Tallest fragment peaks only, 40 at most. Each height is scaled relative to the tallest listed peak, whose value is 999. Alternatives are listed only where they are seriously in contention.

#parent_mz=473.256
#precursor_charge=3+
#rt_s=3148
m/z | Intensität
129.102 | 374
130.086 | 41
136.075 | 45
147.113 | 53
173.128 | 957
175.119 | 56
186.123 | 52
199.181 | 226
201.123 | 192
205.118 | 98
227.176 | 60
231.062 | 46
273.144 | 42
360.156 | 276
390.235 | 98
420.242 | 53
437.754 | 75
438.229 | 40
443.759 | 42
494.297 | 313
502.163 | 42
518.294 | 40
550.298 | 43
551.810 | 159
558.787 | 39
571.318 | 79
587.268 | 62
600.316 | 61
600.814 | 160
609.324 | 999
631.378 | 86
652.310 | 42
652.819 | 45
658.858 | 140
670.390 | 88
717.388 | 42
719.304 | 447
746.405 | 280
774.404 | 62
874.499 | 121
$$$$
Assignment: TVDDLKDLQGK[Carboxymethyl]K
Confidence in the match: 70%
Could also be: something else, 30%
Ion assignments: {"147.113": "y1", "390.235": "y3", "518.294": "y4", "631.378": "y5", "746.405": "y6", "874.499": "y7", "437.754": "y7²⁺", "494.297": "y8²⁺", "551.810": "y9²⁺", "609.324": "y10²⁺", "658.858": "y11²⁺", "201.123": "b2", "129.102": "y1-H2O", "130.086": "y1-NH3", "600.316": "y10-H2O²⁺", "600.814": "y10-NH3²⁺", "173.128": "a2", "231.062": "int(DD)"}

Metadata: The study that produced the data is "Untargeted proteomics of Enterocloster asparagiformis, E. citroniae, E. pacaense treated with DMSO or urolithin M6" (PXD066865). Recorded for this sample: material: cell lysate; treatment: vehicle (DMSO); time: 4 h. Proteolytic enzyme: trypsin. Run on Orbitrap Fusion.